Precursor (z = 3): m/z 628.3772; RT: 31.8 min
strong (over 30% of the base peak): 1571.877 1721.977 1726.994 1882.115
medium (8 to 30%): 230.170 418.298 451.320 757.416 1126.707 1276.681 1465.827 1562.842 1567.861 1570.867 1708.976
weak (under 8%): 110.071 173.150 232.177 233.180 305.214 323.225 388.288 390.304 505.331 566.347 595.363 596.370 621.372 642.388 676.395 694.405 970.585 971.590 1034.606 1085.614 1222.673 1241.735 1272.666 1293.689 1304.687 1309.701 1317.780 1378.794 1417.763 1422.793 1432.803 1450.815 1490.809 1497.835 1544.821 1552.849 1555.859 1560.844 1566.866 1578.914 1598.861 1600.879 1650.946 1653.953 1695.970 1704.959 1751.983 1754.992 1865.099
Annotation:
mz,ion
110.071,immonium H
305.214,tag ion
390.304,a_1
418.298,b_1
451.320,y_1
505.331,b_2
566.347,y_2
595.363,b_5++
621.372,y_5++
642.388,b_3
676.395,y_3-H2O
694.405,y_3
757.416,b_4
1126.707,y_4
1241.735,y_5
1317.780,b_6
1378.794,y_6
1432.803,b_7
1465.827,y_7
Plausible peptides:
- [TMTpro]-ISHDK[TMTpro]QDK[TMTpro] | 99%
Mods: a TMTpro tag on the N-terminus, a TMTpro tag on K5 and a TMTpro tag on K8 | Chemical formula: C64[13C]21H142N16[15N]6O24 | Theoretical neutral mass: 1882.1094 Da | Mass error: +0.2 ppm | Explained intensity: 18% | Bonds covered: 7 of 7 | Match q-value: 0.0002 | Residues whose order the peaks leave open: none

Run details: Organism of origin: Rattus norvegicus. Sample conditions: material: hippocampus; time: young adult (8 weeks old at start); tmt mix: ethanol gavage and water gavage rats; fraction: 8. Protease used: trypsin. The mass spectrometer was Q Exactive HF.